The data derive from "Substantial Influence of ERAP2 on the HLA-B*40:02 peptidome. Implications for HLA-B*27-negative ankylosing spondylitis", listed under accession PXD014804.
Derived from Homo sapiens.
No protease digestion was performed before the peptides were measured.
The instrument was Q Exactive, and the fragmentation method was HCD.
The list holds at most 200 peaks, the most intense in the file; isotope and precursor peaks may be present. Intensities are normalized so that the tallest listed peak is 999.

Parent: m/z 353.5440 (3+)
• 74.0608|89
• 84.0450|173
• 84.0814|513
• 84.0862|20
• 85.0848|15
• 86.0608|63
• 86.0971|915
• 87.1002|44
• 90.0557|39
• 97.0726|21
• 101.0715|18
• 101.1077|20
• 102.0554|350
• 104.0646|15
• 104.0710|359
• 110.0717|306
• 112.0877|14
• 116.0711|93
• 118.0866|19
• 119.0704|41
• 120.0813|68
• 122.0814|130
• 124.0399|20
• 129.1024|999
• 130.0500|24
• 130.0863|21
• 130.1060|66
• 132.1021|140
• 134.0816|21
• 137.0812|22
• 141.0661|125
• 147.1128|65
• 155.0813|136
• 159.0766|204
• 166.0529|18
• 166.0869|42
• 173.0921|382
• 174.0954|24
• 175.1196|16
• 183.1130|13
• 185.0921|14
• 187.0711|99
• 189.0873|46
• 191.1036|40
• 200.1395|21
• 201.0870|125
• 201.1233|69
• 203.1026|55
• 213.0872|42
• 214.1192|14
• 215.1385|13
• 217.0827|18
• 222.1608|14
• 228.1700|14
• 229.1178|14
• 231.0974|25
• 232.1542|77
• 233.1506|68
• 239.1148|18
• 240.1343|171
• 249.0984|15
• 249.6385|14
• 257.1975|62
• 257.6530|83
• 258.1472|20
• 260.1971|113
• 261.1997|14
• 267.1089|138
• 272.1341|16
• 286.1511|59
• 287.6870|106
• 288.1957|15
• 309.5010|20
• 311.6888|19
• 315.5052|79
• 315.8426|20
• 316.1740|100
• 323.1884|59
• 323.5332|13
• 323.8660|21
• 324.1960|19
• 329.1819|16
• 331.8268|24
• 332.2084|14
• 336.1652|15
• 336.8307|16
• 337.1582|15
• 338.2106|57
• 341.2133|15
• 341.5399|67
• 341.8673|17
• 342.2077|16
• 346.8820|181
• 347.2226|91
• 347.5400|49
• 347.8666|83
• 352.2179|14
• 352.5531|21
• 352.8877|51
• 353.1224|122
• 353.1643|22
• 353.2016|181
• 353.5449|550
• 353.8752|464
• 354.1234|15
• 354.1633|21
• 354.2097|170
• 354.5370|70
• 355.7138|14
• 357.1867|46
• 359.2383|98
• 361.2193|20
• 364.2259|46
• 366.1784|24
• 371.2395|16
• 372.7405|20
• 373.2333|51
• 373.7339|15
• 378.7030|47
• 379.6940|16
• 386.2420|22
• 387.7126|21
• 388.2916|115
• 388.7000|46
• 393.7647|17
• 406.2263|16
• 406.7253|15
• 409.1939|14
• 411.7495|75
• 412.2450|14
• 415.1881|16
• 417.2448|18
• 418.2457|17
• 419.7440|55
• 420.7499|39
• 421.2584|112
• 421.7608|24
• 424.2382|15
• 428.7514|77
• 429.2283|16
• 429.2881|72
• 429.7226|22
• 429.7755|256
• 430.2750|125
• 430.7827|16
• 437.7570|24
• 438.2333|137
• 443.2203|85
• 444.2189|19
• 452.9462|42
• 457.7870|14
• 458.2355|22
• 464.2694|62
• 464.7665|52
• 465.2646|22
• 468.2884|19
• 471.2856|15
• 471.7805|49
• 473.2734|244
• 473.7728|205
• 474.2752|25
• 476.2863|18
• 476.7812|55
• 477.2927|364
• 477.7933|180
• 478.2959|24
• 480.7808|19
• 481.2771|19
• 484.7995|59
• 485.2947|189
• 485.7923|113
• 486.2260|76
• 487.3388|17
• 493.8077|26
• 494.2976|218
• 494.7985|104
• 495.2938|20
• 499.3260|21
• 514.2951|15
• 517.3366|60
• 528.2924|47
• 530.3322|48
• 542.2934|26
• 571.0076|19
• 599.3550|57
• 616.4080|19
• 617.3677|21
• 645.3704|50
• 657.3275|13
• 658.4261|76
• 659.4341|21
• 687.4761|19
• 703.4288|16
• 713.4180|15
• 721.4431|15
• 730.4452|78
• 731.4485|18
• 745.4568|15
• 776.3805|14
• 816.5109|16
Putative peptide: AEKNVEKKI
Estimated confidence: 99%
Could also be: none
Modifications: none | Elemental formula: C46H83N13O15 | Theoretical neutral mass: 1057.6132 Da | Mass error: -2.8 ppm | Explained intensity: 35% | Backbone bonds with an ion: 8 of 8 | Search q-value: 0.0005 | Observed mass: 1057.610 Da
Fragment assignments:
L/I immonium: 86.0971
p+++: 353.5449
K-NH3 immonium: 84.0814
a2+: 173.0921
E immonium: 102.0554
y7++: 429.7755
y8++: 494.2976
y8-H2O++: 485.2947
E-H2O immonium: 84.0450
y1+: 132.1021
y7++ 13C: 430.2750
b2+: 201.0870
y3+: 388.2916
y2+: 260.1971
y8-H2O++ 13C: 485.7923
y7-NH3++: 421.2584
y8++ 13C: 494.7985
b4+: 443.2203
p-NH3+++: 347.8666
y6+: 730.4452
b8++: 464.2694
y4+: 517.3366
b8++ 13C: 464.7665
p-H2O+++: 347.5400
L/I immonium 13C: 87.1002
b5+: 542.2934
y7-NH3++ 13C: 421.7608
a2+ 13C: 174.0954
b8++ 13C2: 465.2646
int. EKK: 386.2420
y4-H2O+: 499.3260
K immonium: 101.1077
y5+: 616.4080
y6+ 13C: 731.4485
b3+: 329.1819
K-NH3 immonium 13C: 85.0848
a5+: 514.2951
y6-NH3+: 713.4180
y2+ 13C: 261.1997